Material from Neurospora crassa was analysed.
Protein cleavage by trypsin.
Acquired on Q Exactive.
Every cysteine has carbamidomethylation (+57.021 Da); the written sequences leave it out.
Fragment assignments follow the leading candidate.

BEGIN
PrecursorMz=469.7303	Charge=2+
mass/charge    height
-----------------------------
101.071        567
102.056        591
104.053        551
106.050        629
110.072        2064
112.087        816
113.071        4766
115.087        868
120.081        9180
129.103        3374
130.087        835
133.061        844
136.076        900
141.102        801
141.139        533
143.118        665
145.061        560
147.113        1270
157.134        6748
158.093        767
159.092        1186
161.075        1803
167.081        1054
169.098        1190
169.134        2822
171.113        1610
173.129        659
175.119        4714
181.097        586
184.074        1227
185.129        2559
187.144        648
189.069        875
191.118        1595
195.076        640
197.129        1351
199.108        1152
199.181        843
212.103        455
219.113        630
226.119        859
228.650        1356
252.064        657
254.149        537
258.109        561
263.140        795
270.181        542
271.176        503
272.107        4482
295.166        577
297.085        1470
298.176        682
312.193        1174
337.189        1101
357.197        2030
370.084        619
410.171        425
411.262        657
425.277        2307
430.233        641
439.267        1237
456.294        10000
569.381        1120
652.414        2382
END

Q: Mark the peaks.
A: y(4) 456.294, y(1) 175.119, b(3)-H3PO4 272.107, y(6)-H3PO4 652.414, a(2) 161.075, y(4)++ 228.650, y(4)-NH3 439.267, y(5) 569.381, b(2) 189.069, imm(R-NH3) 112.087, y(1)-NH3 158.093, b(3) 370.084, imm(M) 104.053, y(2)-NH3 271.176

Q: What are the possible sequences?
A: GMT[Phospho]IPALR
Reliability: 99%